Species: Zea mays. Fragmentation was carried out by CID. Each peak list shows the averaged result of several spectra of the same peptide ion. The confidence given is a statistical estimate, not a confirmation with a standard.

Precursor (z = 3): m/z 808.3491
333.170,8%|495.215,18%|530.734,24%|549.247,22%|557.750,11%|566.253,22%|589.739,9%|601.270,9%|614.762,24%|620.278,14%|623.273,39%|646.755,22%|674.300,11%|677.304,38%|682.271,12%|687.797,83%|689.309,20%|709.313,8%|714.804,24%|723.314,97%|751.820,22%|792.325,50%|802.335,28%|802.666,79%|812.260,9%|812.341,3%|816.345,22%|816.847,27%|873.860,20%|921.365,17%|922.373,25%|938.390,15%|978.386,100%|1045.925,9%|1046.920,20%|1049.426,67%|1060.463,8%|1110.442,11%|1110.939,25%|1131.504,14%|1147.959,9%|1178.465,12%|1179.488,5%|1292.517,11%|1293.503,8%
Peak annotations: y10 (978.386); b13++ (723.314); b12++ (687.797); parent-NH3+++ (802.666); y11 (1049.426); y8 (792.325); b11++ (623.273); y7 (677.304); parent-H2O+++ (802.335); b15++ isotope (816.847); b21++ isotope (1110.939); b9++ (530.734); b11-NH3++ (614.762); b13-NH3++ (714.804); b14++ (751.820); b10++ (566.253); y5 (549.247); y13++ (646.755); b15++ (816.345); b16++ (873.860); b8++ (495.215); y9 (921.365); y6 (620.278); b10 (1131.504); y12 (1178.465); y14++ (682.271); y13 (1292.517); b10-NH3++ (557.750); b21++ (1110.442); y22++ (1147.959); y12++ (589.739); b20++ (1045.925); y3 (333.170); y13 isotope (1293.503); b9 (1060.463); y12 isotope (1179.488)
Match: KEEKEDTEAANEAGEDGASEEGK (very strong, 99%)
Modified residues: none; Elemental formula: C95H151N27O47; Explained intensity: 89%; Bond coverage: 14 of 22